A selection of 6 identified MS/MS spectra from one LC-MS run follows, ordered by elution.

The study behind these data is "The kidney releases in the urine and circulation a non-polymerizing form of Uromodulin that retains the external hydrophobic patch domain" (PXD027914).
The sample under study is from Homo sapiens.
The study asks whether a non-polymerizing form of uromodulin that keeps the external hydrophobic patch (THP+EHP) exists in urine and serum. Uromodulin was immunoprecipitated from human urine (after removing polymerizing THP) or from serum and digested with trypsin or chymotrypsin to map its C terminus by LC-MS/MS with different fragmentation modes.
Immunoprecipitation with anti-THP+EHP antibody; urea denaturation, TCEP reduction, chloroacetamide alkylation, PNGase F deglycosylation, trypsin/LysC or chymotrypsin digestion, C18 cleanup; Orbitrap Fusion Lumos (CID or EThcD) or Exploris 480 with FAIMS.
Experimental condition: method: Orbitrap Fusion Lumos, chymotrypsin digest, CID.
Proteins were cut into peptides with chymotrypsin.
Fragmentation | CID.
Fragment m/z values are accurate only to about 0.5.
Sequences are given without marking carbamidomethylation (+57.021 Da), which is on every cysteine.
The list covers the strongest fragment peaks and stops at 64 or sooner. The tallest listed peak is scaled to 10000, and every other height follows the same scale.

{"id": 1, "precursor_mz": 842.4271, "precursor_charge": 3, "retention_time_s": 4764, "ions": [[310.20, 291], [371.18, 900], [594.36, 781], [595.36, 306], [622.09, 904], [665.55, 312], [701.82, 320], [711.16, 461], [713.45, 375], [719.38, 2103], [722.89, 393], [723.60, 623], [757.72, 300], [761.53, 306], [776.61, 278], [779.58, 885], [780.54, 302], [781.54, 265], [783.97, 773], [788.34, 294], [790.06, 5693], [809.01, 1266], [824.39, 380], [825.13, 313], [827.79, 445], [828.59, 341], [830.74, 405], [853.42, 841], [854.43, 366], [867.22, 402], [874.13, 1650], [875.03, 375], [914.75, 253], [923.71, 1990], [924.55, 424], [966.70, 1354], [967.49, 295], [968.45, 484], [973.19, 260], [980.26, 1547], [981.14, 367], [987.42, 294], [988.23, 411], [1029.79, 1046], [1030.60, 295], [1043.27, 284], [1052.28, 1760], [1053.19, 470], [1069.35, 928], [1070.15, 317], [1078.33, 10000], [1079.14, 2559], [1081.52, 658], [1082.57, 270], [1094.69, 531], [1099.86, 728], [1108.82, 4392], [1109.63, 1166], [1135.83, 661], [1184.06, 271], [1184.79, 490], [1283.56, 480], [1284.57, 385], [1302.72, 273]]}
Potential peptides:
1) TGPDPVLVGRLHSDIDSGDGNIKY (confidence 99%)
Interpreted peaks: 310.20 = y_2 | 371.18 = b_4 | 594.36 = y_5 | 595.36 = y_5 M+1 | 622.09 = b_12 2+ | 665.55 = b_13 2+ | 719.38 = y_20 3+ | 722.89 = b_14 2+ | 761.53 = b_8-H2O | 779.58 = b_15 2+ or b_8 | 790.06 = y_22 3+ | 809.01 = y_23 3+ | 853.42 = y_8 | 854.43 = y_8 M+1 | 874.13 = y_16 2+ | 923.71 = y_17 2+ | 966.70 = b_19 2+ | 968.45 = y_9 | 980.26 = y_18 2+ | 1029.79 = y_19 2+ | 1052.28 = b_21 2+ | 1069.35 = y_20-H2O 2+ | 1078.33 = y_20 2+ | 1081.52 = y_10 | 1082.57 = y_10 M+1 | 1108.82 = b_22 2+ | 1135.83 = y_21 2+ | 1184.06 = y_22 2+ | 1283.56 = y_12 | 1284.57 = y_12 M+1

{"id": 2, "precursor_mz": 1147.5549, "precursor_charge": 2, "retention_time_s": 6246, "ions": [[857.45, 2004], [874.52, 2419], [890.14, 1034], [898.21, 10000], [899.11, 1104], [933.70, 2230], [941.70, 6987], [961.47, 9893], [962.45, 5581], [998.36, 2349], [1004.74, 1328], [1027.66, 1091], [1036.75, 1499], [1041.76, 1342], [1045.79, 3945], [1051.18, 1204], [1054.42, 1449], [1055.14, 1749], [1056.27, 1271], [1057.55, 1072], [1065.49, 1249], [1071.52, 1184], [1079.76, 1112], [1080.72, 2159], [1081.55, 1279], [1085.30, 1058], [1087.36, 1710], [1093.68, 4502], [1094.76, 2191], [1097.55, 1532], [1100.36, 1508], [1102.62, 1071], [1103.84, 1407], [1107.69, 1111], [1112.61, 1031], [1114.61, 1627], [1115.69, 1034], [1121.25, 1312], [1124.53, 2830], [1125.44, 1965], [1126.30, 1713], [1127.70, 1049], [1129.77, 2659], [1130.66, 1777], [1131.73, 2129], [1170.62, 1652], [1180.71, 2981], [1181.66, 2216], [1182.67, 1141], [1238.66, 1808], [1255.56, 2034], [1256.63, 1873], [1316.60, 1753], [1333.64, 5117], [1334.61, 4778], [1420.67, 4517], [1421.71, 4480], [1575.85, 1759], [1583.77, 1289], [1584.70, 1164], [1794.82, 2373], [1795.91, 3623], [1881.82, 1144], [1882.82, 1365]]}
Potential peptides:
1) GEILSPNYPQAYPSEVEKSW (confidence 90%)
Interpreted peaks: 857.45 = b_8-NH3 | 874.52 = b_8 | 898.21 = y_15 2+ | 941.70 = y_16 2+ | 961.47 = y_8 | 962.45 = y_8 M+1 | 1045.79 = b_19 2+ or y_18-H2O 2+ | 1071.52 = a_10 | 1124.53 = y_9 | 1125.44 = y_9 M+1 | 1170.62 = b_11 | 1316.60 = b_12-NH3 | 1333.64 = b_12 | 1334.61 = b_12 M+1 | 1420.67 = y_12 | 1421.71 = y_12 M+1 | 1583.77 = y_13 | 1584.70 = y_13 M+1 | 1794.82 = y_15 | 1881.82 = y_16 | 1882.82 = y_16 M+1

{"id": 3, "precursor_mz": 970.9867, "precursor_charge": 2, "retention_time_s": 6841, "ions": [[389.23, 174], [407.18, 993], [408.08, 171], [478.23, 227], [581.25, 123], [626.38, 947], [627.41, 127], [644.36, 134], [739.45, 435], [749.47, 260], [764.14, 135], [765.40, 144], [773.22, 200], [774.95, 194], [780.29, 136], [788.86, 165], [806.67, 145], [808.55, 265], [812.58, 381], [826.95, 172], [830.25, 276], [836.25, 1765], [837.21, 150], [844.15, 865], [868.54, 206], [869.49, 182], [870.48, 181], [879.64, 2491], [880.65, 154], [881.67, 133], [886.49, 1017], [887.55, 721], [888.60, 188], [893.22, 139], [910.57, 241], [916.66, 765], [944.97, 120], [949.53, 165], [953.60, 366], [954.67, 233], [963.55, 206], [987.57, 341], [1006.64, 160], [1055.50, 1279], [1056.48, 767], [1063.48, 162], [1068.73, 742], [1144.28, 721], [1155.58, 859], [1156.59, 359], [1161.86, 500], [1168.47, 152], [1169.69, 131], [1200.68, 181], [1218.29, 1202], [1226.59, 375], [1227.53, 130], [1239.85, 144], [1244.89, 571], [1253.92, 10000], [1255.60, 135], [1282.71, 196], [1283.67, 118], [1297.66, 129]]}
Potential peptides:
1) SKNQLTTLPEGIFDTNY (confidence 90%)
Interpreted peaks: 868.54 = b_8-H2O | 886.49 = b_8 | 887.55 = b_8 M+1 | 1055.50 = y_9 | 1056.48 = y_9 M+1

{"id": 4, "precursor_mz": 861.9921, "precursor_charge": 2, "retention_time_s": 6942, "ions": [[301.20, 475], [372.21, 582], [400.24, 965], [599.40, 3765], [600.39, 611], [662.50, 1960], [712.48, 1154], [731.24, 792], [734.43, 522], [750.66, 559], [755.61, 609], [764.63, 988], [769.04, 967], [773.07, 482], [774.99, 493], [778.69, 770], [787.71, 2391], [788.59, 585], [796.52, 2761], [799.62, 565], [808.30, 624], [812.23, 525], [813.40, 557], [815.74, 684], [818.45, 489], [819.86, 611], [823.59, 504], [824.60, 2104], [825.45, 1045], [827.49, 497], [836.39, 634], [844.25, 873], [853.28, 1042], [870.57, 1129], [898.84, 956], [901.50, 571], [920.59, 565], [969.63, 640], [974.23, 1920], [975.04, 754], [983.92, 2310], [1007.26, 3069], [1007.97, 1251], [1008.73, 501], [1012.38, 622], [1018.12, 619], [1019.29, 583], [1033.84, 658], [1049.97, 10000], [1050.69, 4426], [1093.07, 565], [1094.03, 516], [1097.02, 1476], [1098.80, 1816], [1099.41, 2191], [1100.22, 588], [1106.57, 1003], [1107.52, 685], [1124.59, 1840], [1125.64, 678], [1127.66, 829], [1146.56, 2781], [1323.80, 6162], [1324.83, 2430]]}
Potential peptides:
1) SVNVPENLGTLPRTIL (confidence 99%)
Interpreted peaks: 301.20 = b_3 | 372.21 = a_4 | 400.24 = b_4 | 599.40 = y_5 | 600.39 = y_5 M+1 | 662.50 = y_12 2+ | 712.48 = y_6 | 769.04 = y_14 2+ | 796.52 = y_7-NH3 or b_15 2+ | 813.40 = y_7 | 818.45 = y_15 2+ | 836.39 = b_8-NH3 | 853.28 = p-H2O 2+ | 870.57 = y_8 | 1106.57 = b_11-H2O | 1124.59 = b_11 | 1125.64 = b_11 M+1 | 1323.80 = y_12 | 1324.83 = y_12 M+1

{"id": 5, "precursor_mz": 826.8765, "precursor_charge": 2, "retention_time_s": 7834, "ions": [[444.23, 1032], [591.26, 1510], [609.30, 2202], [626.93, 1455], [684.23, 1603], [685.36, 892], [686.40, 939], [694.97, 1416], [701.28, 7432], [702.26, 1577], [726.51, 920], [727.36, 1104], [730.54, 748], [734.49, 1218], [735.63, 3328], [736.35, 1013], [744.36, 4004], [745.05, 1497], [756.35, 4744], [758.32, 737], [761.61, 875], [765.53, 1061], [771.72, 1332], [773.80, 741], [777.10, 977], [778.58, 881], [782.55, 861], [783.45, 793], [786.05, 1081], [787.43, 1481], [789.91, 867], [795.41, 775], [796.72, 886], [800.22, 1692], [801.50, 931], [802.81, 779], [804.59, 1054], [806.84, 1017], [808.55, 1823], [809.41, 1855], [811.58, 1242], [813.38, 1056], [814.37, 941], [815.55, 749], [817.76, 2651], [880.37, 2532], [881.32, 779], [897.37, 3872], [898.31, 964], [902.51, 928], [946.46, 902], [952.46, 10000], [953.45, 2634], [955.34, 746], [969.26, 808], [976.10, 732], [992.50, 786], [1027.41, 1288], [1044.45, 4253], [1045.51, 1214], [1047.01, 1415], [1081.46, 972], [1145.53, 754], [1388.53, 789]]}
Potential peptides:
1) DINDNEPVFTQDVF (confidence 90%)
Interpreted peaks: 591.26 = y_5-H2O | 609.30 = y_5 | 684.23 = b_6-NH3 | 685.36 = b_6-NH3 M+1 | 701.28 = b_6 | 702.26 = b_6 M+1 | 756.35 = y_6 | 817.76 = p-H2O 2+ | 880.37 = b_8-NH3 | 881.32 = b_8-NH3 M+1 | 897.37 = b_8 | 898.31 = b_8 M+1 | 952.46 = y_8 | 953.45 = y_8 M+1 | 1027.41 = b_9-NH3 | 1044.45 = b_9 | 1045.51 = b_9 M+1 | 1081.46 = y_9 | 1145.53 = b_10 | 1388.53 = b_12

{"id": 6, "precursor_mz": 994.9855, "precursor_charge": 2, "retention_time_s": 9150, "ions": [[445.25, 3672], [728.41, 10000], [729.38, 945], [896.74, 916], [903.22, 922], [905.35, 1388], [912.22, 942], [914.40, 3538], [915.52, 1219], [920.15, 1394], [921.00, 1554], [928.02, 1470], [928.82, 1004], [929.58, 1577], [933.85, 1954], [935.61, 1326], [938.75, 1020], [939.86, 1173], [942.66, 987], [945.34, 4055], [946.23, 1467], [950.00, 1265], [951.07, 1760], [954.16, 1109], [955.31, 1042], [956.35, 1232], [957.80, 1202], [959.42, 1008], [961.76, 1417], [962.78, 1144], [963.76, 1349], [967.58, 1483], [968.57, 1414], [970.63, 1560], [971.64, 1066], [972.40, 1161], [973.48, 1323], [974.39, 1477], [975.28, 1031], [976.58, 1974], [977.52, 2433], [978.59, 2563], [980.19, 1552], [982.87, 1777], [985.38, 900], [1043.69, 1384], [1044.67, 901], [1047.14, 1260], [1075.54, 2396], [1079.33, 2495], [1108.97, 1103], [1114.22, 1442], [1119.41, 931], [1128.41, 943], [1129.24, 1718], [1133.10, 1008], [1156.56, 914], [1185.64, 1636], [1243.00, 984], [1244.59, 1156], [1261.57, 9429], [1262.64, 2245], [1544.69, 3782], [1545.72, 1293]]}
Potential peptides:
1) NFEALTQAEAWPSVPTDL (confidence 90%)
Interpreted peaks: 445.25 = y_4 | 728.41 = y_7 | 729.38 = y_7 M+1 | 914.40 = y_8 | 915.52 = y_8 M+1 | 985.38 = y_9 | 1075.54 = b_10 | 1185.64 = y_11 | 1244.59 = b_11-NH3 | 1261.57 = b_11 | 1262.64 = b_11 M+1 | 1544.69 = b_14 | 1545.72 = b_14 M+1